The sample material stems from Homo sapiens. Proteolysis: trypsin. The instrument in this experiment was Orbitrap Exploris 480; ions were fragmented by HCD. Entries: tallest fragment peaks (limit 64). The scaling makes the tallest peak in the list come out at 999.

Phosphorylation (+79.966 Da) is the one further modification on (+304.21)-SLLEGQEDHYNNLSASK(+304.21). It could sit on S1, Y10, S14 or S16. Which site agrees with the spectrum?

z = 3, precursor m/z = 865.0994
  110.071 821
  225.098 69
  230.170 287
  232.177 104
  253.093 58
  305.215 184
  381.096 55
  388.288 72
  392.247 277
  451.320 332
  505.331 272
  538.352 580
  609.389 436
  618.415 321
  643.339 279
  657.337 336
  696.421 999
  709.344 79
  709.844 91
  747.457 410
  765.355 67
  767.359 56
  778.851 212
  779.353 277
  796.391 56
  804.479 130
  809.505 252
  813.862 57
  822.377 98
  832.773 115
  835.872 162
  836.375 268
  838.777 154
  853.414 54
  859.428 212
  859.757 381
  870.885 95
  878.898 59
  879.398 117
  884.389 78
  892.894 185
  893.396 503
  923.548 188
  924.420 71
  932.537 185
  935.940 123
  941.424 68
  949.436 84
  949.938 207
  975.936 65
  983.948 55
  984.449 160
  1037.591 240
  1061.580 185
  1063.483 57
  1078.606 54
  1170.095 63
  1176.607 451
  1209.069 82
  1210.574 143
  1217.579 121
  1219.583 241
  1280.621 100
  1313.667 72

The fragment evidence, y4 at 696.421, y5 at 809.505 and y7 at 1037.591, agrees with Y10 but not with S14. It is Y10, and not S16, that fits y2 at 538.352, y3 at 609.389 and y4 at 696.421. Y10 fits b9^2 at 657.337, b4 at 747.457 and b8 at 1176.607; the alternative, S1, fails to. Y10 is the modified position, so the peptide reads (+304.21)-SLLEGQEDHY(+79.97)NNLSASK(+304.21).

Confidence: 0.99
Marked peaks:
110.071 Imm-H
225.098 internal DH-28
253.093 internal DH
305.215 tag ion
381.096 internal HY(+79.97)
392.247 b1
451.320 y1
505.331 b2
538.352 y2
609.389 y3
618.415 b3
657.337 b9^2
696.421 y4
709.344 y9^2
709.844 y9^2 iso1
747.457 b4
778.851 b10^2
779.353 b10^2 iso1
804.479 b5
809.505 y5
822.377 y11-18^2
835.872 b11^2
836.375 b11^2 iso1
859.428 p-17^3
859.757 p-17^3 iso1
884.389 b12-17^2
892.894 b12^2
923.548 y6
932.537 b6
949.436 b13^2
983.948 b14-18^2
1037.591 y7
1061.580 b7
1063.483 b16-17^2
1176.607 b8
1280.621 y8
1313.667 b9